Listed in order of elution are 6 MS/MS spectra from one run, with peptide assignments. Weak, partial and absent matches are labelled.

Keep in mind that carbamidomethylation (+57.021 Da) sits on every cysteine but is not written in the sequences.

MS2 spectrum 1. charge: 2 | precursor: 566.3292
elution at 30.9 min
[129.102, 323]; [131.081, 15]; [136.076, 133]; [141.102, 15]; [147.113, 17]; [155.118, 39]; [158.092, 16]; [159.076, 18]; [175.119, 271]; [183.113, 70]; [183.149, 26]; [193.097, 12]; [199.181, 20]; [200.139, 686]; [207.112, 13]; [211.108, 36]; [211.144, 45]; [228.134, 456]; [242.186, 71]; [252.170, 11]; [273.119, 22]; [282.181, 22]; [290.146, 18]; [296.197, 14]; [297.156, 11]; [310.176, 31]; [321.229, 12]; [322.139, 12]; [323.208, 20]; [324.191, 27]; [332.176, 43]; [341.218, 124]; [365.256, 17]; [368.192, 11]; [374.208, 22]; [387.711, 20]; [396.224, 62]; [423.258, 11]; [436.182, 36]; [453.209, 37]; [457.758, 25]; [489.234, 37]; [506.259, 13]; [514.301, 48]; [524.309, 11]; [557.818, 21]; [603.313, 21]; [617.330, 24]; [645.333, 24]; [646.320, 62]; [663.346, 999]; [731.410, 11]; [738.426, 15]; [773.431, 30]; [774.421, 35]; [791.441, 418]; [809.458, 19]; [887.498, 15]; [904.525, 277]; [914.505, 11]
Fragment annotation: immonium Y 136.076, y1-NH3 158.092, y1 175.119, internal PL-CO 183.149, a2 200.139, b2-NH3 211.108, internal PL 211.144, b2 228.134, internal IK 242.186, y2-NH3 273.119, y2 290.146, b3-H2O 323.208, b3-NH3 324.191, y5(2+) 332.176, b3 341.218, internal PLY 374.208, y6-NH3(2+) 387.711, y6(2+) 396.224, y3-NH3 436.182, y3 453.209, internal PLYD 489.234, precursor-NH3(2+) 557.818, y5-H2O 645.333, y5-NH3 646.320, y5 663.346, y6-H2O 773.431, y6-NH3 774.421, y6 791.441, y7-NH3 887.498, y7 904.525
Hits:
1. NLIKPLYDR (very high)
Calculated monoisotopic mass: 1130.6448 Da; Residues whose order the peaks leave open: N1-L2, P5-L6

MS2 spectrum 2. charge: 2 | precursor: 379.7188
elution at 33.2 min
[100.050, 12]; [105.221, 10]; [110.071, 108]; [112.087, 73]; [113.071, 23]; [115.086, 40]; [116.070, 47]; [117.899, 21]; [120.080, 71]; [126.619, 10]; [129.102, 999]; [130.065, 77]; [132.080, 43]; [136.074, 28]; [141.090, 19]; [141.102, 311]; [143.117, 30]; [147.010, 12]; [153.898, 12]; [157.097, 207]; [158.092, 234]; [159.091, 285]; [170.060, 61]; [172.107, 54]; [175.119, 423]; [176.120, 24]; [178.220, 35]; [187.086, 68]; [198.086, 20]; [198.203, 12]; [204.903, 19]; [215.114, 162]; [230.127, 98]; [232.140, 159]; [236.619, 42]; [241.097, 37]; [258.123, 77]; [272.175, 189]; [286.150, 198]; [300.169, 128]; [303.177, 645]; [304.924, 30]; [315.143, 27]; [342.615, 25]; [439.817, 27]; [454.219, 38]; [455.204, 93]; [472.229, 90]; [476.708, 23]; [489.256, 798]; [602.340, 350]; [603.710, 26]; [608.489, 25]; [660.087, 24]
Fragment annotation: immonium R-NH3 112.087, a2 129.102, b2 157.097, y1-NH3 158.092, immonium W 159.091, y1 175.119, y2-NH3 215.114, internal WA-CO 230.127, y2 232.140, y4-NH3(2+) 236.619, internal WA 258.123, internal LW-CO 272.175, y3-NH3 286.150, internal LW 300.169, y3 303.177, internal WAG 315.143, y4-NH3 472.229, y4 489.256, y5 602.340
Hits:
1. GVLWAGR (very high)
Calculated monoisotopic mass: 757.4235 Da; Residues whose order the peaks leave open: G1-V2

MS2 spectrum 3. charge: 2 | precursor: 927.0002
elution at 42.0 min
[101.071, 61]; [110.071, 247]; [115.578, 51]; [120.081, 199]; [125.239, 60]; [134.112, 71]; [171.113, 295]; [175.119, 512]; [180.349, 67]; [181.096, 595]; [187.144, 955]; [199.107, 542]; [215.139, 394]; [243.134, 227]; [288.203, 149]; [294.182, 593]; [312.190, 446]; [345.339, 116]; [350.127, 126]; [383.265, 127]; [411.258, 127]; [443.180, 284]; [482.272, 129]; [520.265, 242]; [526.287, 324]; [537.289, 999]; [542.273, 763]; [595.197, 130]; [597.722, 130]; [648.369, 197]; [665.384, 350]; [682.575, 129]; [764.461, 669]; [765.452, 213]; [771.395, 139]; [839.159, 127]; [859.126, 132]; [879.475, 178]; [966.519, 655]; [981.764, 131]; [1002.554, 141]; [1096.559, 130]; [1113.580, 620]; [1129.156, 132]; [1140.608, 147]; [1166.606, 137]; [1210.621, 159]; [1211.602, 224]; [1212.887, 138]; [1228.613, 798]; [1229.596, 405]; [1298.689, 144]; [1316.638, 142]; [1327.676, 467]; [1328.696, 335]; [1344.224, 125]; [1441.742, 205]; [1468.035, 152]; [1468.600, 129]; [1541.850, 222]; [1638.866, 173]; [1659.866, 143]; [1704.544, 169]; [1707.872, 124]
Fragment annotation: immonium Q 101.071, immonium H 110.071, immonium F 120.081, internal PT-CO 171.113, y1 175.119, internal PT-H2O 181.096, a2 187.144, internal PT 199.107, b2 215.139, b3-H2O 294.182, b3 312.190, internal PTLV 411.258, y4-NH3 520.265, internal PTLVD 526.287, y4 537.289, y5-NH3 648.369, y5 665.384, y6 764.461, y13(2+) 771.395, y7 879.475, y8 966.519, y9-NH3 1096.559, y9 1113.580, y10-NH3 1211.602, y10 1228.613, b12-H2O 1298.689, y11 1327.676, b14 1541.850, y14 1638.866
Hits:
1. TIPTLVDFSDVKPQHR (very high)
Calculated monoisotopic mass: 1851.9843 Da; Residues whose order the peaks leave open: T1-I2, T4-L5, P13-Q14

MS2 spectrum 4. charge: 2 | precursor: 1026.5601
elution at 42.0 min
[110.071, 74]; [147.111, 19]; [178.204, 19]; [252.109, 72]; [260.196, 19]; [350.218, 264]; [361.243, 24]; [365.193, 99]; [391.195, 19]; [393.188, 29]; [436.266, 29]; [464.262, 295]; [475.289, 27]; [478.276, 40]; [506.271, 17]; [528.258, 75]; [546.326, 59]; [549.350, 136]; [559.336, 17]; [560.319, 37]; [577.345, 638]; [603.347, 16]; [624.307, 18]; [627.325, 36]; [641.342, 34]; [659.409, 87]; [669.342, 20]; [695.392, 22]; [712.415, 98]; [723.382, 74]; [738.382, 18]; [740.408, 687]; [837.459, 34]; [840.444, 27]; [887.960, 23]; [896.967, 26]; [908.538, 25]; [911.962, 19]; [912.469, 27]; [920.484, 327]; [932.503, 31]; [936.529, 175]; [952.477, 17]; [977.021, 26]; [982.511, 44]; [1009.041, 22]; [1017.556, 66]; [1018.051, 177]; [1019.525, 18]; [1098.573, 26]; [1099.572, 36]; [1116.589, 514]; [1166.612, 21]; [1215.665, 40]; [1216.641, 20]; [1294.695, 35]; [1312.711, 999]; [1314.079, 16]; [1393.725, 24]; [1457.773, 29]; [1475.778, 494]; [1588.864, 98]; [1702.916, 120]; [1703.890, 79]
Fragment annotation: immonium H 110.071, y1 147.111, internal HN 252.109, y2 260.196, b3 350.218, y3 361.243, internal LHN 365.193, internal NIY 391.195, a4 436.266, b4 464.262, y4 475.289, internal LHNI 478.276, internal HNIY 528.258, y5 546.326, a5 549.350, b5-H2O 559.336, b5-NH3 560.319, b5 577.345, y6 659.409, a6 712.415, b6-NH3 723.382, y14(2+) 738.382, b6 740.408, b7 837.459, b17-H2O(2+) 887.960, b17(2+) 896.967, a8 908.538, y17-NH3(2+) 911.962, y17-NH3(2+)+i 912.469, y17(2+) 920.484, y9 932.503, b8 936.529, y18(2+) 977.021, precursor-H2O(2+) 1017.556, precursor-NH3(2+) 1018.051, y10 1019.525, y11-H2O 1098.573, y11-NH3 1099.572, y11 1116.589, y12 1215.665, y13-H2O 1294.695, y13 1312.711, b13 1393.725, y14-H2O 1457.773, y14 1475.778, y15 1588.864, y16 1702.916
Hits:
1. VLHNIYPVPSGTDIANTLK (very high)
Calculated monoisotopic mass: 2051.1051 Da; Residues whose order the peaks leave open: G11-D13

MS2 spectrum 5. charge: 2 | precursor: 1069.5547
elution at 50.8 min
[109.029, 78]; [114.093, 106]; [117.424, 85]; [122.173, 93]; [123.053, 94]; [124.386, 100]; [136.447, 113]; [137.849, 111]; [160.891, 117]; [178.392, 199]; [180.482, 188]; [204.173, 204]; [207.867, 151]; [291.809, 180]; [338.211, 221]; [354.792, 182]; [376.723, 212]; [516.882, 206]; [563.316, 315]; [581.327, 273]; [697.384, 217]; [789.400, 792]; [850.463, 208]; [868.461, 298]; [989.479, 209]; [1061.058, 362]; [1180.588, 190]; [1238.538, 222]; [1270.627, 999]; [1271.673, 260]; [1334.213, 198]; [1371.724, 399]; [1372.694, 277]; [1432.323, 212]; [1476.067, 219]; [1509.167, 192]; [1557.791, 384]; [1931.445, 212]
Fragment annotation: b5-H2O 563.316, b5 581.327, y7 789.400, b7-H2O 850.463, b7 868.461, precursor-NH3(2+) 1061.058, y13 1371.724, y14 1557.791
Hits:
1. EPILQWTPGDVIPESEISK (low)

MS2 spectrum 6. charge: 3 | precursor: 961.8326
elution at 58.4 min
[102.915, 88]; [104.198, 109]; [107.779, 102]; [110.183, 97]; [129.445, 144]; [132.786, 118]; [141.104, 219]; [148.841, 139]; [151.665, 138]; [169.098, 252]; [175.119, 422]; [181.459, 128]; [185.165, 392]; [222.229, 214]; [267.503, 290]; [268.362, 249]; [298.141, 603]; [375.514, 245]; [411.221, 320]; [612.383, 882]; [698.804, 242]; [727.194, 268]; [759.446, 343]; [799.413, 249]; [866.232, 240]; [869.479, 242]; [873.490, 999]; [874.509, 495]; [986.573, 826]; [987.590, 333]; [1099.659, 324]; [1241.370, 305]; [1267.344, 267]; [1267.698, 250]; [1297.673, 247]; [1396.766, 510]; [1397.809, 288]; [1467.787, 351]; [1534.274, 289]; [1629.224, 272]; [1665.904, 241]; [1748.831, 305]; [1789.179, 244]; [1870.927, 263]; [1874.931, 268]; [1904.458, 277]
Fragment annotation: y1 175.119, a2 185.165, internal PAE 298.141, internal PAEL 411.221, y6 612.383, y7 759.446, b7 799.413, y8 873.490, y9 986.573, y10 1099.659
Hits:
1. VLETQDLNGDGLMTPAELINFPGVALR (high)
Calculated monoisotopic mass: 2882.4848 Da; Residues whose order the peaks leave open: V1-L7, N8-E17, P22-L26

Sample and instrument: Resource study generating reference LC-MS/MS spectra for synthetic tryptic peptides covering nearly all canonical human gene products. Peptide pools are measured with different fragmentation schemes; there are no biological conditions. Conditions of this sample: run type: standard. Fragment ions were generated by HCD. The peptides are synthetic standards.